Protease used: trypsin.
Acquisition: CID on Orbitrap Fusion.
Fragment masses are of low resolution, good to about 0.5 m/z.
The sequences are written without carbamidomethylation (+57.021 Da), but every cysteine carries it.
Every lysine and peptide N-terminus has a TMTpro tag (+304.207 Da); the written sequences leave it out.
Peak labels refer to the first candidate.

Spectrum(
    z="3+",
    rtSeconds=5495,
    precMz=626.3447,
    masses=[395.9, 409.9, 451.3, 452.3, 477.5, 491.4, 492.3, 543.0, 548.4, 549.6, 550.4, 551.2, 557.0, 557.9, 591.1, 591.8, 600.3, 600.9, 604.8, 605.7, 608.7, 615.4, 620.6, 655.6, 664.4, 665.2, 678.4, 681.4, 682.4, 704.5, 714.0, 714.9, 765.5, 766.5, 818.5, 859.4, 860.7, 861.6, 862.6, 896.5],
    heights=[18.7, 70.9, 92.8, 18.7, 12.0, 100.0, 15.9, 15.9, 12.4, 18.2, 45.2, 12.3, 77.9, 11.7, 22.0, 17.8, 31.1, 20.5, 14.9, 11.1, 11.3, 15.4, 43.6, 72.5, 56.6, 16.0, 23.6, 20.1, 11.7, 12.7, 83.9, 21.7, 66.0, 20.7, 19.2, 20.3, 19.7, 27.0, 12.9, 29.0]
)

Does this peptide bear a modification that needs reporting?
No, none.

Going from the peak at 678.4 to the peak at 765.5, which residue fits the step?
The spacing comes out at 87.1. That corresponds to serine (S), residue mass 87.0.

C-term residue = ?
That is lysine (K).

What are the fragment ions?
y1 +K (451.3), y2 +V (550.4), y3 +Q (678.4), y4 +S (765.5), y5 +M (896.5), b3 +VNY (681.4), b4 +H (818.5), b4^2 (409.9), b5^2 +Y (491.4), b6^2 +M (557.0), b7^2 +S (600.3), b8^2 +Q (664.4), b9^2 +V (714.0), prec-18^3 (620.6), y1 iso1 (452.3), y2 iso1 (551.2), b3 iso1 (682.4), y4 iso1 (766.5)

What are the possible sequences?
VNYHYMSQVK
Assignment confidence: 99%

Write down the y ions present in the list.
y1, y2, y3, y4 and y5.

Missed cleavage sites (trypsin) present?
No missed sites.

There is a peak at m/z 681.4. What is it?
Peak m/z 681.4 -> b3: the first 3 residues (VNY), charge 1+.

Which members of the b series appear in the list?
b3, b4, b5, b6, b7, b8 and b9.